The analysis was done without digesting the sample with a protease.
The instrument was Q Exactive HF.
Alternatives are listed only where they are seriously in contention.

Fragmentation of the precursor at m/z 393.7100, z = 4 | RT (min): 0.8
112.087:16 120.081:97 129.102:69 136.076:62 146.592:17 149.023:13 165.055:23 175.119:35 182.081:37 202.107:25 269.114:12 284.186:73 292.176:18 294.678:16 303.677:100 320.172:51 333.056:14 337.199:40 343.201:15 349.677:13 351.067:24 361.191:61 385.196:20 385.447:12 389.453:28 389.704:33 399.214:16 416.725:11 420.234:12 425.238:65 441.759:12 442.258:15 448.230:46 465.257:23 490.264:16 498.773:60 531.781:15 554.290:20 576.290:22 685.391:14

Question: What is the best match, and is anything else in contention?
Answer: RYQQFKDFQRR
Estimated probability: 99%
Next best: -

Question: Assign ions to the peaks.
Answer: 303.677 y4^2+ | 120.081 imm. F | 425.238 y6^2+ | 136.076 imm. Y | 361.191 y5^2+ | 498.773 y7^2+ | 320.172 b2 | 448.230 b3 | 175.119 y1 | 389.704 precursor-NH3^4+ iso1 | 389.453 precursor-NH3^4+ | 576.290 b4 | 554.290 y8-NH3^2+ | 292.176 a2 | 490.264 y7-NH3^2+ | 112.087 imm. R-NH3 | 420.234 a3 | 416.725 y6-NH3^2+

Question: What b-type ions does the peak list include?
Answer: b2, b3 and b4.